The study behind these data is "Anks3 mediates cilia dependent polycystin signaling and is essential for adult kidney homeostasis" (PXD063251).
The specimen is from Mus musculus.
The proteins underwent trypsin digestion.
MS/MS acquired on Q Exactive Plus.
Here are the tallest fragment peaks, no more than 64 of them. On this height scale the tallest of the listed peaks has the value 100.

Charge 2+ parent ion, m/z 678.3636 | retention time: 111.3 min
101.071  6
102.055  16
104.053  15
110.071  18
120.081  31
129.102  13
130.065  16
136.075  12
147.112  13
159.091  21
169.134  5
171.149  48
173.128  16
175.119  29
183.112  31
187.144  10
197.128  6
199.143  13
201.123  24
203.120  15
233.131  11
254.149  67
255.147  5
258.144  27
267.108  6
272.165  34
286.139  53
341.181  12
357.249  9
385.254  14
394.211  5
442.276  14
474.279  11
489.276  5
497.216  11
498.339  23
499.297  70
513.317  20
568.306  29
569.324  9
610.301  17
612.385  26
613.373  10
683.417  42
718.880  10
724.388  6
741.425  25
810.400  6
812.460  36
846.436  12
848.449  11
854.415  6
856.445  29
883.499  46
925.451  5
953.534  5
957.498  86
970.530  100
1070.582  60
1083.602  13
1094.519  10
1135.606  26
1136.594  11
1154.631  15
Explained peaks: y1 at 175.119; y3 at 385.254; y4 at 498.339; y6 at 741.425; y7 at 856.445; y8 at 957.498; y9 at 1070.582; b3 at 286.139; y2-NH3 at 255.147; a3 at 258.144; imm Q at 101.071
Possible sequences:
* N[Deamidated]GIITDQDLLPR, probability 95%
Modified residues: deamidation on N1
Chemical formula: C58H98N16O21
Precursor mass error: +2.5 ppm
Cleavages seen: 7 of 11
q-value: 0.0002
Observed mass: 1354.713 Da
Residues whose order the peaks leave open: N1-I3, Q7-D8, L10-P11